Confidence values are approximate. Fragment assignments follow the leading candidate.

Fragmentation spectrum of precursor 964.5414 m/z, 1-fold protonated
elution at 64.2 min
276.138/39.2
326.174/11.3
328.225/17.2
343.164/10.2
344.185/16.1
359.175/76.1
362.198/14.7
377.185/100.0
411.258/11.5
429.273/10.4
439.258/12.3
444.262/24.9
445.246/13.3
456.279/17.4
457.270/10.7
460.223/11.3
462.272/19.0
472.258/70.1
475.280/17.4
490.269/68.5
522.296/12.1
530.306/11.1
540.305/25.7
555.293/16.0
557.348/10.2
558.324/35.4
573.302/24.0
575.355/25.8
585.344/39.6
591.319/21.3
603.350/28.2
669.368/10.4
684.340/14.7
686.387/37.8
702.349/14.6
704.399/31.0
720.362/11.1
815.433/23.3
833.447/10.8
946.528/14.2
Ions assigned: 362.198 [y3+ +TEI] | 475.280 [y4+ +L] | 276.138 [b2+ +FQ] | 377.185 [b3+ +T] | 490.269 [b4+ +I] | 603.350 [b5+ +L] | 704.399 [b6+ +T] | 833.447 [b7+ +E] | 344.185 [y3-H2O+] | 457.270 [y4-H2O+] | 472.258 [b4-H2O+] | 585.344 [b5-H2O+] | 686.387 [b6-H2O+] | 815.433 [b7-H2O+] | 462.272 [a4+] | 575.355 [a5+] | 946.528 [parent-H2O+] | 328.225 [int TIL] | 429.273 [int TILT] | 456.279 [int QTIL]
Shortlist:
- FQTILTEI - 0.99
Mods: none | Intensity explained: 62% | Cleavages seen: 6 of 7 | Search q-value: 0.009 | Species: Homo sapiens

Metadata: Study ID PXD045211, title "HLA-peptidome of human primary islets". Species of origin: Homo sapiens. The sample: material: pancreatic islets; clinical group: non-diabetic donor; treatment: none (untreated); extract: HLA class I-bound peptides (W6/32 immunoprecipitation). No enzymatic digestion preceded the measurement of these peptides. The measurements were made on timsTOF SCP.